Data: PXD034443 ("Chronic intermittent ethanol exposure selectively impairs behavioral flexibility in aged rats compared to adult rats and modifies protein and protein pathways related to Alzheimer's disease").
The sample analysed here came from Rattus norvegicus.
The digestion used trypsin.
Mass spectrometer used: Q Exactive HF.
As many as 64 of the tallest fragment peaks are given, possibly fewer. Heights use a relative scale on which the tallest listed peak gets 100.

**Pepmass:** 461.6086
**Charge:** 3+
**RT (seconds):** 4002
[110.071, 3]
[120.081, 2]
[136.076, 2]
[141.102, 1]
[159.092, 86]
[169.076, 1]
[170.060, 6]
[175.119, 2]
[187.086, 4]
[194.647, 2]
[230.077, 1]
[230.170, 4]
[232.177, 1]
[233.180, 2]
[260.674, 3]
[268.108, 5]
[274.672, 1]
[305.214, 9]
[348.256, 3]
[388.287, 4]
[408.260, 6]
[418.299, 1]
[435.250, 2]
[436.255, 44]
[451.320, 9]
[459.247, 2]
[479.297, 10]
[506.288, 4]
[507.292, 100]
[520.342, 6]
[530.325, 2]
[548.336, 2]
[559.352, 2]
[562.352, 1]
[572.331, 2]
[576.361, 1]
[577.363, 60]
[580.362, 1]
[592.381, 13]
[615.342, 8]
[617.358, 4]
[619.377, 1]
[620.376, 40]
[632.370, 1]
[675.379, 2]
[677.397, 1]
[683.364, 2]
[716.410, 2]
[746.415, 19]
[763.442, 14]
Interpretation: [TMTpro]-MAIWGS[Dehydrated]K[TMTpro] (fairly confident, 90%)
Modified residues: a TMTpro tag on the N-terminus, dehydration on S6 and a TMTpro tag on K7 | Elemental formula: C52[13C]14H105N11[15N]4O14S | Monoisotopic mass: 1381.8037 Da | Matched intensity: 84% | Bonds covered: 6 of 6 | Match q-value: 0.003 | Neutral mass: 1381.804 Da | Order not fixed by the main ion series: none
Explained peaks:
m/z 159.09: Imm-W
m/z 260.67: y2 2+
m/z 305.21: cleaved tag
m/z 408.26: a1
m/z 436.26: b1
m/z 451.32: y1
m/z 479.30: a2
m/z 507.29: b2
m/z 520.34: y2
m/z 559.35: y3-H2O
m/z 577.36: y3
m/z 592.38: a3
m/z 620.38: b3
m/z 746.42: y4-NH3
m/z 763.44: y4